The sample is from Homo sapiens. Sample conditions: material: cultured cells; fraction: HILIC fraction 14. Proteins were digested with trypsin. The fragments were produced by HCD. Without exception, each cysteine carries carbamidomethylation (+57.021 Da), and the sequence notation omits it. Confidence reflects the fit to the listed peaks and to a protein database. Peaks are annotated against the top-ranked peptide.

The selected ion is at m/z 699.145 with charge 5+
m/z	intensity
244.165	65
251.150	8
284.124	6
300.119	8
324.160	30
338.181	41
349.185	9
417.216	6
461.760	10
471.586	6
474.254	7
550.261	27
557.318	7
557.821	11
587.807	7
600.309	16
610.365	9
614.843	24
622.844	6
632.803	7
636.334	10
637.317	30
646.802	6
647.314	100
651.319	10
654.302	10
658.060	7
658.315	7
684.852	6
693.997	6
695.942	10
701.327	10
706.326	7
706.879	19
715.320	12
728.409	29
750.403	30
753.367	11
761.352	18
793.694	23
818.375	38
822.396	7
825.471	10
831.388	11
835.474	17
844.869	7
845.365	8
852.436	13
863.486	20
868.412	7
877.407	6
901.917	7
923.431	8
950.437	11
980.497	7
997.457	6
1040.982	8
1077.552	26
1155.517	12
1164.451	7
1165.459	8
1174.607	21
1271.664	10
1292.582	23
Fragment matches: 244.165: y2+, 474.254: y4+, 637.317: y5+, 750.403: y6+, 863.486: y7+, 557.318: y9++, 706.879: y12++, 471.586: y12+++, 868.412: b7+, 997.457: b8+, 1155.517: b10+, 1292.582: b11+, 646.802: b11++, 715.320: b12++, 923.431: b16++, 693.997: b18+++, 793.694: b21+++, 831.388: b22+++, 706.326: b12-H2O++, 300.119: int PSD, 550.261: int PSDIH, 647.314: int PHPSDI, 651.319: int PFTAPH
Ranking: {"EENPRELESAHHPFTAPHPSDIHLLYTEPK": "99%"}
Chemical formula: C156H231N43O49; Monoisotopic mass: 3490.6906 Da; Share of listed intensity explained: 46%; Source protein: Aspartate--tRNA ligase, mitochondrial (DARS2, Q6PI48); Stretches of unproven order: E1-L7, S9-A10, P13-A16, P17-H18, P19-D21, T27-E28, P29-K30
Probably co-isolated: KPPGPPPGPPPPQVVQMYGR (3+), giving 654.302: y5+, 728.409: b8+, 753.367: y6+, 852.436: y7+, 980.497: y8+, 1077.552: y9+, 1174.607: y10+